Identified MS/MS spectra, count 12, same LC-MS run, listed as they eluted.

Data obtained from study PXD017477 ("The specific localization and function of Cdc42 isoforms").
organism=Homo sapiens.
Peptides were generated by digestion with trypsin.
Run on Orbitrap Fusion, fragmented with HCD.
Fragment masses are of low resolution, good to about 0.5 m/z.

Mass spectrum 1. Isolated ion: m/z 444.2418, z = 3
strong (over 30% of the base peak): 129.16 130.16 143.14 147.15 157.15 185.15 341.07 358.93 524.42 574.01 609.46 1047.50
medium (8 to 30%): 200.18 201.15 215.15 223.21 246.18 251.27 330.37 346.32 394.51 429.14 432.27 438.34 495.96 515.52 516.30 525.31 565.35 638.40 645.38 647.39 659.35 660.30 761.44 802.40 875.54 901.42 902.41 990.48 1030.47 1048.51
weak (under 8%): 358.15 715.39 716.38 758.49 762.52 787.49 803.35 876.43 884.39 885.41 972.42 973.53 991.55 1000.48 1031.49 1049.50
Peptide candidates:
  LAVGDNNSKWVK: secure
Ions assigned:
m/z 147.15: y1
m/z 246.18: y2
m/z 432.27: y3
m/z 647.39: y5
m/z 761.44: y6
m/z 875.54: y7
m/z 990.48: y8
m/z 495.96: y8^2+
m/z 1047.50: y9
m/z 524.42: y9^2+
m/z 574.01: y10^2+
m/z 609.46: y11^2+
m/z 185.15: b2
m/z 129.16: y1-H2O
m/z 972.42: y8-H2O
m/z 1030.47: y9-NH3
m/z 157.15: a2
m/z 762.52: y6 isotope
m/z 876.43: y7 isotope
m/z 991.55: y8 isotope
m/z 1031.49: y9-NH3 isotope
m/z 1048.51: y9 isotope

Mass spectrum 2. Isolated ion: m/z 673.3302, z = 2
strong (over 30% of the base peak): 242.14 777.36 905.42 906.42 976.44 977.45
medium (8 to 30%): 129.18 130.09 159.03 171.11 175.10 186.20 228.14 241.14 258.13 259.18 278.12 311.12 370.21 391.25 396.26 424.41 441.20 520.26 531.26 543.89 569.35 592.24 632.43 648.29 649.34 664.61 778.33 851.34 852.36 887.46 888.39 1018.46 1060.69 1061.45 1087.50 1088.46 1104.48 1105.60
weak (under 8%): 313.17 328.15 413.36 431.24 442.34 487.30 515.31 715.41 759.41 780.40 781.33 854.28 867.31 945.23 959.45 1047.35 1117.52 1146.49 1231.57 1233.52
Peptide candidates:
  AGLQAQEQELCR: probable
Ions assigned:
m/z 175.10: y1
m/z 278.12: y2
m/z 391.25: y3
m/z 520.26: y4
m/z 648.29: y5
m/z 777.36: y6
m/z 905.42: y7
m/z 976.44: y8
m/z 1104.48: y9
m/z 129.18: b2
m/z 242.14: b3
m/z 370.21: b4
m/z 441.20: b5
m/z 569.35: b6
m/z 759.41: y6-H2O
m/z 887.46: y7-H2O
m/z 888.39: y7-NH3
m/z 959.45: y8-NH3
m/z 1087.50: y9-NH3
m/z 543.89: y9-H2O^2+
m/z 413.36: a5
m/z 664.61: prec-H2O^2+
m/z 649.34: y5 isotope
m/z 778.33: y6 isotope
m/z 906.42: y7 isotope
m/z 977.45: y8 isotope
m/z 1088.46: y9-NH3 isotope
m/z 1105.60: y9 isotope

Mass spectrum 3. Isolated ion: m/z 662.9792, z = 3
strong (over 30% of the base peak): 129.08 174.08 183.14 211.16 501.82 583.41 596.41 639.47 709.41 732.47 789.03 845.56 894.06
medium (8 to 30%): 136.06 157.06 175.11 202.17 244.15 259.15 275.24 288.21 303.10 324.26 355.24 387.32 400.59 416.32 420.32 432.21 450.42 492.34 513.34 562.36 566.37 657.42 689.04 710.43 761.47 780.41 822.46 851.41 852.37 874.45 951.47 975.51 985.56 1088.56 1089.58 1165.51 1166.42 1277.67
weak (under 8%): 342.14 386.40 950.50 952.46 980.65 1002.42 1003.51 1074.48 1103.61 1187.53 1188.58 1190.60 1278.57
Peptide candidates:
  MDRHMEVCYIFASEKK: probable
Ions assigned:
m/z 275.24: y2
m/z 562.36: y5
m/z 709.41: y6
m/z 355.24: y6^2+
m/z 822.46: y7
m/z 985.56: y8
m/z 1088.56: y9
m/z 1187.53: y10
m/z 202.17: b3^2+
m/z 400.59: b6^2+
m/z 450.42: b7^2+
m/z 1002.42: b8
m/z 501.82: b8^2+
m/z 1165.51: b9
m/z 583.41: b9^2+
m/z 639.47: b10^2+
m/z 129.08: y1-H2O
m/z 387.32: y3-NH3
m/z 136.06: imm(Y)
m/z 710.43: y6 isotope
m/z 1003.51: b8 isotope
m/z 1089.58: y9 isotope
m/z 1166.42: b9 isotope

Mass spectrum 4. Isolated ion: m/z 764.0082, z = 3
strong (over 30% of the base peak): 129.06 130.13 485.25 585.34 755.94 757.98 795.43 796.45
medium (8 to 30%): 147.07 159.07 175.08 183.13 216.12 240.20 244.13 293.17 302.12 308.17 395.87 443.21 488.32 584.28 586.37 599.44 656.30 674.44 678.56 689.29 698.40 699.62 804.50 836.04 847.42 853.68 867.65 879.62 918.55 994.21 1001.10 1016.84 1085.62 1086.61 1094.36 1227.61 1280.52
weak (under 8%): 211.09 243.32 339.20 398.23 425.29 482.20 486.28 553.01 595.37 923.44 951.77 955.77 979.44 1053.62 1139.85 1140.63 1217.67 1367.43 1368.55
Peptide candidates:
  WCDKSDEDDWSKPLPPSER: probable
Ions assigned:
m/z 175.08: y1
m/z 488.32: y4
m/z 585.34: y5
m/z 293.17: y5^2+
m/z 698.40: y6
m/z 795.43: y7
m/z 398.23: y7^2+
m/z 923.44: y8
m/z 656.30: y11^2+
m/z 836.04: y14^2+
m/z 879.62: y15^2+
m/z 1001.10: y17^2+
m/z 979.44: b8
m/z 1094.36: b9
m/z 1280.52: b10
m/z 1367.43: b11
m/z 853.68: b14^2+
m/z 994.21: b17^2+
m/z 847.42: b7-NH3
m/z 757.98: prec-H2O^3+
m/z 159.07: imm(W)
m/z 586.37: y5 isotope
m/z 796.45: y7 isotope
m/z 1368.55: b11 isotope

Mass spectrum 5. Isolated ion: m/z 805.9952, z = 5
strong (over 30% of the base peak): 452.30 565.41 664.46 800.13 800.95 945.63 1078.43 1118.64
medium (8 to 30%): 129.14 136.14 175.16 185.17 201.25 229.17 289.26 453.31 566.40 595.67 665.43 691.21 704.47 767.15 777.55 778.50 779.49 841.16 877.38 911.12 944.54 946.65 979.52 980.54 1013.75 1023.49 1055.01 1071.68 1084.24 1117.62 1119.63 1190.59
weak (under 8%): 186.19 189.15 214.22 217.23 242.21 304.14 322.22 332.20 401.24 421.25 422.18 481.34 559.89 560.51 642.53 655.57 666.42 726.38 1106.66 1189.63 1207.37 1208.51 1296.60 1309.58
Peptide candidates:
  VEATKNETSAPFKERPTPSLNNNCTTSEDSLVLYNR: probable
Ions assigned:
m/z 175.16: y1
m/z 289.26: y2
m/z 452.30: y3
m/z 565.41: y4
m/z 664.46: y5
m/z 777.55: y6
m/z 979.52: y8
m/z 1296.60: y11
m/z 229.17: b2
m/z 401.24: b4
m/z 322.22: b6^2+
m/z 691.21: b19^3+
m/z 877.38: b24^3+
m/z 911.12: b25^3+
m/z 1055.01: b29^3+
m/z 201.25: a2 or b4^2+
m/z 767.15: b14^2+ or b21^3+
m/z 136.14: imm(Y)
m/z 453.31: y3 isotope
m/z 566.40: y4 isotope
m/z 665.43: y5 isotope

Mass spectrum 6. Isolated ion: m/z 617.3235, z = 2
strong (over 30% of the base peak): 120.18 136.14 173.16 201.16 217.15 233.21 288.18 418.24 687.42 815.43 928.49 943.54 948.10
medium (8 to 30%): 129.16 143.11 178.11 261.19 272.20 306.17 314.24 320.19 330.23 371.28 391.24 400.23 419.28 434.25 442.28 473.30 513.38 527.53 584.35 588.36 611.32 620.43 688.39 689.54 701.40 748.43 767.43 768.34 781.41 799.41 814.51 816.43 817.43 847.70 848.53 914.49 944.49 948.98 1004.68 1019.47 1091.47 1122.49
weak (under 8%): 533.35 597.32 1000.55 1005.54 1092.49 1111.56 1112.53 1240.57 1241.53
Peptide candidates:
  FSAIQCAAAVPR: probable
Ions assigned:
m/z 272.20: y2
m/z 371.28: y3
m/z 442.28: y4
m/z 513.38: y5
m/z 584.35: y6
m/z 687.42: y7
m/z 815.43: y8
m/z 928.49: y9
m/z 306.17: b3
m/z 419.28: b4
m/z 217.15: b2-H2O
m/z 288.18: b3-H2O
m/z 391.24: a4
m/z 688.39: y7 isotope
m/z 816.43: y8 isotope

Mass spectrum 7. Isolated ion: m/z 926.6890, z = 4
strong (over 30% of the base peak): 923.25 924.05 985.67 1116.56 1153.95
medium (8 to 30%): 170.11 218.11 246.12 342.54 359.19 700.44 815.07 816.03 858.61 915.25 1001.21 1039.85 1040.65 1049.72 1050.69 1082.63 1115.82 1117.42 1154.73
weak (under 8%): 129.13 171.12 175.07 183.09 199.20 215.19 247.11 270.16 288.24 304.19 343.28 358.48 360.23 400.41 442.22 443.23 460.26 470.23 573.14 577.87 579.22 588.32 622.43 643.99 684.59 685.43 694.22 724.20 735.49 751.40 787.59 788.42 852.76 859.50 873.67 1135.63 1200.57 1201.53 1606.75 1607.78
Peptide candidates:
  NMITQYWPDRETAPGDISPYTIPEEDRHCIR: probable
Ions assigned:
m/z 175.07: y1
m/z 288.24: y2
m/z 400.41: y6^2+
m/z 815.07: y13^2+
m/z 858.61: y14^2+
m/z 915.25: y15^2+
m/z 1001.21: y17^2+
m/z 1049.72: y18^2+
m/z 700.44: y18^3+
m/z 1135.63: y20^2+
m/z 923.25: y24^3+
m/z 1039.85: y26^3+
m/z 1082.63: y27^3+
m/z 1115.82: y28^3+
m/z 1153.95: y29^3+
m/z 246.12: b2
m/z 359.19: b3
m/z 460.26: b4
m/z 588.32: b5
m/z 751.40: b6
m/z 1606.75: b13
m/z 270.16: y2-H2O
m/z 442.22: b4-H2O
m/z 443.23: b4-NH3
m/z 218.11: a2
m/z 360.23: b3 isotope
m/z 1607.78: b13 isotope

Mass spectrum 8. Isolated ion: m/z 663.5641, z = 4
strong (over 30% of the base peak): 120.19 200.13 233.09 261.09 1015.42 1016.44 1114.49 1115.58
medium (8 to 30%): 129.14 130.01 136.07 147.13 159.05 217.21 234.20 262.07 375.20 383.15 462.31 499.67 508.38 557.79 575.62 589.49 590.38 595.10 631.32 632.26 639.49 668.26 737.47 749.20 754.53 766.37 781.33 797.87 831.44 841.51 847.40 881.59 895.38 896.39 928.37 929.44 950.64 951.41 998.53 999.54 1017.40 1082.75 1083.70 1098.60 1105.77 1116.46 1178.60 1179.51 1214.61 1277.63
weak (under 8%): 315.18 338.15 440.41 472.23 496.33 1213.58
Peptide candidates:
  LFNISDQHAEPWVVSGCHSFYSK: probable
Ions assigned:
m/z 147.13: y1
m/z 631.32: y5
m/z 928.37: y8
m/z 1015.42: y9
m/z 508.38: y9^2+
m/z 1114.49: y10
m/z 557.79: y10^2+
m/z 1213.58: y11
m/z 749.20: y13^2+
m/z 1082.75: y19^2+
m/z 797.87: y21^3+
m/z 261.09: b2
m/z 375.20: b3
m/z 129.14: y1-H2O
m/z 233.09: a2
m/z 998.53: a9
m/z 120.19: imm(F)
m/z 136.07: imm(Y)
m/z 159.05: imm(W)
m/z 929.44: y8 isotope
m/z 1016.44: y9 isotope
m/z 1115.58: y10 isotope

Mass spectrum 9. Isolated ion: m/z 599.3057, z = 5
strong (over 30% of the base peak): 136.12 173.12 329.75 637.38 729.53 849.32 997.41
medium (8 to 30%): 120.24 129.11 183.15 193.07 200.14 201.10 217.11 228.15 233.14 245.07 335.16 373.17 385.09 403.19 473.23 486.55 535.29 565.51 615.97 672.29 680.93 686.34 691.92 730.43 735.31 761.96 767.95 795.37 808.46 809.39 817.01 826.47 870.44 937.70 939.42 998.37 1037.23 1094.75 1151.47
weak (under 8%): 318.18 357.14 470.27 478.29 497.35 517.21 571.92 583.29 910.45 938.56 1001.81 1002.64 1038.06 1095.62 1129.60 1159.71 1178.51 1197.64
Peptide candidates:
  LNGYPFLDAKEEFTHTTLAADVMRPR: secure
Ions assigned:
m/z 329.75: y5^2+
m/z 1129.60: y10
m/z 565.51: y10^2+
m/z 808.46: y14^2+
m/z 937.70: y16^2+
m/z 1001.81: y17^2+
m/z 1037.23: y18^2+
m/z 691.92: y18^3+
m/z 1094.75: y19^2+
m/z 1151.47: y20^2+
m/z 767.95: y20^3+
m/z 817.01: y21^3+
m/z 849.32: y22^3+
m/z 228.15: b2
m/z 826.47: y7-H2O
m/z 200.14: a2
m/z 517.21: a5
m/z 120.24: imm(F)
m/z 136.12: imm(Y)

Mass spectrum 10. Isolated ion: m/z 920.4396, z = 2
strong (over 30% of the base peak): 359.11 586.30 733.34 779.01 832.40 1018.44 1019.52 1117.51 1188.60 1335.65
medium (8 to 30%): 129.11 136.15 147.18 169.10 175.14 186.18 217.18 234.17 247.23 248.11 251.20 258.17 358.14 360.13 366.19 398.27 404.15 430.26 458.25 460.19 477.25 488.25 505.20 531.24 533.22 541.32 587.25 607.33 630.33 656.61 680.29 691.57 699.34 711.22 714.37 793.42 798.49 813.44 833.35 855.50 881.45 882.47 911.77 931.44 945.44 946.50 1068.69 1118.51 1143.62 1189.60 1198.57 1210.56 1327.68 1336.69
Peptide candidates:
  GDGQFFAVSVVCPETGAR: probable
Ions assigned:
m/z 175.14: y1
m/z 404.15: y4
m/z 533.22: y5
m/z 630.33: y6
m/z 733.34: y7
m/z 832.40: y8
m/z 931.44: y9
m/z 1018.44: y10
m/z 1117.51: y11
m/z 1188.60: y12
m/z 1335.65: y13
m/z 358.14: b4
m/z 505.20: b5
m/z 1210.56: b12
m/z 488.25: b5-NH3
m/z 477.25: a5
m/z 881.45: a9
m/z 833.35: y8 isotope
m/z 1019.52: y10 isotope
m/z 1118.51: y11 isotope
m/z 1189.60: y12 isotope
m/z 1336.69: y13 isotope

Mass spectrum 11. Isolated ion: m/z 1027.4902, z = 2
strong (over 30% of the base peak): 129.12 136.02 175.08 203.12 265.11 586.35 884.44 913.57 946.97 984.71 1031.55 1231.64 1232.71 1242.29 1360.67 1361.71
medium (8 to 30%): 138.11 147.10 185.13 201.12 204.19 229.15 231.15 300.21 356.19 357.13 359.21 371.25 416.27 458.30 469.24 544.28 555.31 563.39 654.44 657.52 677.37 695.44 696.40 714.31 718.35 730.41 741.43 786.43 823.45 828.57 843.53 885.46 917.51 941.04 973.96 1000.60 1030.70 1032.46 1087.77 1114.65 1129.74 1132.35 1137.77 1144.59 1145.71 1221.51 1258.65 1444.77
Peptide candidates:
  FCESNIESLNMELQQLR: probable
Ions assigned:
m/z 175.08: y1
m/z 416.27: y3
m/z 544.28: y4
m/z 657.52: y5
m/z 786.43: y6
m/z 917.51: y7
m/z 1031.55: y8
m/z 1144.59: y9
m/z 1231.64: y10
m/z 1360.67: y11
m/z 823.45: b7
m/z 677.37: b6-NH3
m/z 1032.46: y8 isotope
m/z 1232.71: y10 isotope
m/z 1361.71: y11 isotope

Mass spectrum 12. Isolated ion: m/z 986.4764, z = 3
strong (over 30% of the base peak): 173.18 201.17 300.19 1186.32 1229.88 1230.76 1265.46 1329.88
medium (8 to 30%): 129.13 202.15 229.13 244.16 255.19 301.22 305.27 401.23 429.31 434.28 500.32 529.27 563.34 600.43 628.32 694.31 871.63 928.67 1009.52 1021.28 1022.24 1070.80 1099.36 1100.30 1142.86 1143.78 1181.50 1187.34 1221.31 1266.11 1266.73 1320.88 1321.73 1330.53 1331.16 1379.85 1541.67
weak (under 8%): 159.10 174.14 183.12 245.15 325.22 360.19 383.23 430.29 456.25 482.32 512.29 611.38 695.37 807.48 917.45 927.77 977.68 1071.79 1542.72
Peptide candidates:
  SLVEASSSGVSVLSLCEKGDAMIMEETGK: probable
Ions assigned:
m/z 305.27: y3
m/z 434.28: y4
m/z 563.34: y5
m/z 694.31: y6
m/z 807.48: y7
m/z 1009.52: y9
m/z 1181.50: y11
m/z 1541.67: y14
m/z 871.63: y16^2+
m/z 927.77: y17^2+
m/z 977.68: y18^2+
m/z 1021.28: y19^2+
m/z 1070.80: y20^2+
m/z 1099.36: y21^2+
m/z 1142.86: y22^2+
m/z 1186.32: y23^2+
m/z 1229.88: y24^2+
m/z 1265.46: y25^2+
m/z 1329.88: y26^2+
m/z 201.17: b2
m/z 300.19: b3
m/z 429.31: b4
m/z 500.32: b5
m/z 129.13: y1-H2O
m/z 1320.88: y26-H2O^2+
m/z 183.12: b2-H2O
m/z 482.32: b5-H2O
m/z 173.18: a2
m/z 401.23: a4
m/z 695.37: y6 isotope
m/z 1542.72: y14 isotope